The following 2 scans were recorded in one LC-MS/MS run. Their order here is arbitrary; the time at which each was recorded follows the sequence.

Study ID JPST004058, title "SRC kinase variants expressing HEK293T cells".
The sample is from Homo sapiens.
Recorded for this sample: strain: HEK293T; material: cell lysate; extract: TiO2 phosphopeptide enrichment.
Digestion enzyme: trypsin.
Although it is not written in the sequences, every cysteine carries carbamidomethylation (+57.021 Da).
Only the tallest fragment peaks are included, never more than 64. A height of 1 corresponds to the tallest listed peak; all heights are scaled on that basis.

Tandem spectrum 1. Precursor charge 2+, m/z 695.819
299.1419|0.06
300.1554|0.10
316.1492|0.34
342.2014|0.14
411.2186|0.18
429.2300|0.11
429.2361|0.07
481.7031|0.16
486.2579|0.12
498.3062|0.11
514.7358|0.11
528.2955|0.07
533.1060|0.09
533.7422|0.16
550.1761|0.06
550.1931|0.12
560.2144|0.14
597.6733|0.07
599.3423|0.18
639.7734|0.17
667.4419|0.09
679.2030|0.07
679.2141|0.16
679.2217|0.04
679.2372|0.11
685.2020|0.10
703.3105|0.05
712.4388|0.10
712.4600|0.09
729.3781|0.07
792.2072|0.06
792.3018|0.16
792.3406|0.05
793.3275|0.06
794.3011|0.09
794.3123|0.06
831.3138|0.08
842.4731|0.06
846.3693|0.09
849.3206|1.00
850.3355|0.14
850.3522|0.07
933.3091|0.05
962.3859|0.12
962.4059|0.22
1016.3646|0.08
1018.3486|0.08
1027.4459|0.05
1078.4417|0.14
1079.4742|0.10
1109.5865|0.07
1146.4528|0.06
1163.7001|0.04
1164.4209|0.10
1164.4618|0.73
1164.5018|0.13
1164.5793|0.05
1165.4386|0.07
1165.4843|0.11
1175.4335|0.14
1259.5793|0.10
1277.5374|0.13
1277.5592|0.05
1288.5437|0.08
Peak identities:
300.1554,internal GLE
316.1492,internal LSD
411.2186,b4-18
429.2361,b4
481.7031,y7^2+
550.1761,y3
599.3423,b6
679.2141,y4
792.3018,y5
831.3138,y6-18
849.3206,y6
962.4059,y7
1146.4528,y9-18
1164.4618,y9
1277.5592,y10
Leading candidate: ILSDIGLEY(ph)CK, 99%
RT: 35.9 min

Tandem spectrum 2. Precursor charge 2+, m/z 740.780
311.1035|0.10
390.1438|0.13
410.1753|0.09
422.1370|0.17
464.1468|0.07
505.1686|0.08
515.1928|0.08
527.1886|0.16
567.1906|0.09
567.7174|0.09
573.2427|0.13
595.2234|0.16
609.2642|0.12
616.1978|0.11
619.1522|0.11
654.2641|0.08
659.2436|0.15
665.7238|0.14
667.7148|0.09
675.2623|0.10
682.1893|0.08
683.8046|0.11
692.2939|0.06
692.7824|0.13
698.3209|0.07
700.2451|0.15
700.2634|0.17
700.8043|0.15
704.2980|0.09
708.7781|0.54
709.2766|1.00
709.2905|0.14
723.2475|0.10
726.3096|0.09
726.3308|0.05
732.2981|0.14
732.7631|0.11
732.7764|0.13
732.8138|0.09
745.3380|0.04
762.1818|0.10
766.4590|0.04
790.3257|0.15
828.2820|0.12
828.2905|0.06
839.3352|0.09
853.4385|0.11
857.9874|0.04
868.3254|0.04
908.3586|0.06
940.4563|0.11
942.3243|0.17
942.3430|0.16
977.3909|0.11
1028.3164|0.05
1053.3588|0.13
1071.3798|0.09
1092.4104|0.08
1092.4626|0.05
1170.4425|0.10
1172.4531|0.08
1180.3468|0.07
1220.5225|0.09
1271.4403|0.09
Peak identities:
311.1035,b2
390.1438,y2
410.1753,b3
505.1686,y3
527.1886,y8-18^2+
616.1978,y4-18
659.2436,y10^2+
667.7148,b10^2+
708.7781,parent-64^2+
790.3257,b6
828.2905,y6
942.3430,y7
1053.3588,y8-18
1071.3798,y8
1170.4425,y9
Leading candidate: YM(ox)VENHGEDY(ph)K, 99%
RT: 13.4 min